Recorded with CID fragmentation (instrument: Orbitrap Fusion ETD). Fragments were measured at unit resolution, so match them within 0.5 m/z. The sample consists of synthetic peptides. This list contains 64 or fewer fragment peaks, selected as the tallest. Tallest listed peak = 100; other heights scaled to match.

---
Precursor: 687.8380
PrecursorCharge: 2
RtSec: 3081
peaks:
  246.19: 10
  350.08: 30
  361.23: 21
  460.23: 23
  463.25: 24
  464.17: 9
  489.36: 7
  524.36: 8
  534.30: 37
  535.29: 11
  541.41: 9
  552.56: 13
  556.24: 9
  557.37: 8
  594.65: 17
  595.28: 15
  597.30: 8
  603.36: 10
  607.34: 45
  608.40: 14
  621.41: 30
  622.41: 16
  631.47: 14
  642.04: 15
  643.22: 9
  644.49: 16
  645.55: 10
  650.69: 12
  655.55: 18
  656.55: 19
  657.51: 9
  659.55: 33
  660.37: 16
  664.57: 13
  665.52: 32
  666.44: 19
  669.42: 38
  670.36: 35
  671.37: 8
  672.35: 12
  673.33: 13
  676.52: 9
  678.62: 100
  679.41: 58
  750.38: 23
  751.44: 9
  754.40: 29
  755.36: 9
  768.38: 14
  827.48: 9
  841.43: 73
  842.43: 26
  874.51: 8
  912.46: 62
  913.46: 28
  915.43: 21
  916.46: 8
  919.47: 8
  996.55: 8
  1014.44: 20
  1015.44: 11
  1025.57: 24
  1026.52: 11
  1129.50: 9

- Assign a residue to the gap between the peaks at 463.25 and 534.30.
  With a residue mass of 71.04, alanine (A) matches the gap of 71.05.

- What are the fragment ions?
  y2 246.19
y3 361.23
y4 460.23
y5 607.34
y6 754.40
y7 841.43
y8 912.46
y9 1025.57
b3 350.08
b4 463.25
b5 534.30
b7 768.38
b8 915.43
b9 1014.44
b10 1129.50
b6-H2O 603.36
b7-H2O 750.38
b9-H2O 996.55
b6 or y11-H2O²⁺ 621.41
p-H2O²⁺ 678.62
b4 iso1 464.17
b5 iso1 535.29
y5 iso1 608.40
b7-H2O iso1 751.44
y6 iso1 755.36
y7 iso1 842.43
y8 iso1 913.46
b8 iso1 916.46
b9 iso1 1015.44
y9 iso1 1026.52

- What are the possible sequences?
  DAYLASFFVDAR [almost certain, 99%]

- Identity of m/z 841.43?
  m/z 841.43: y7, the last 7 residues (SFFVDAR), charge 1+.